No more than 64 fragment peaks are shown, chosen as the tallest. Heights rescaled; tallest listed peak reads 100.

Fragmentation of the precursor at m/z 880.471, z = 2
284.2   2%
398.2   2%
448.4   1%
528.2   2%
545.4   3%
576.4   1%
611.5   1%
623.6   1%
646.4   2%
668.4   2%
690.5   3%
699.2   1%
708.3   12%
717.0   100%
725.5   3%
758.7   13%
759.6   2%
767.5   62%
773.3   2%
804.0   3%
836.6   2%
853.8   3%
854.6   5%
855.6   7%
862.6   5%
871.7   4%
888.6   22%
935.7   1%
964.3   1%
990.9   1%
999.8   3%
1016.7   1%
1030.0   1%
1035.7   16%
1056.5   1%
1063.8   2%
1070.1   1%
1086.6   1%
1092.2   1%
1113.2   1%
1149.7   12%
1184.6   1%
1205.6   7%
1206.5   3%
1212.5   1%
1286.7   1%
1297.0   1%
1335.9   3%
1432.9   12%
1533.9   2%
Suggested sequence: LITPWNFPTNQTSLK (99%)
PTMs: none
Intensity explained: 80%
Bond coverage: 9 of 14
Precursor neutral mass: 1758.927 Da
Ion assignments:
448.4,y4
576.4,y5
611.5,b5
690.5,y6
708.3,y12-H2O^2 or b6-NH3
717.0,y12^2
725.5,b6
758.7,y13-H2O^2
767.5,y13^2
854.6,b7-H2O
855.6,b7-NH3
888.6,y8
1035.7,y9
1149.7,y10
1335.9,y11
1432.9,y12

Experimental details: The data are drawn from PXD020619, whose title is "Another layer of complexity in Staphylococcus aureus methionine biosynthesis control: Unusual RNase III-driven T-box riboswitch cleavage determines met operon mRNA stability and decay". Source organism: Staphylococcus aureus subsp. aureus str. Newman. Recorded for this sample: strain: Newman; material: cells; medium: chemically defined medium without methionine; treatment: methionine addition after methionine deprivation; dose: 10 mM methionine. Cleaved with trypsin. Fragment masses are of low resolution, good to about 0.5 m/z.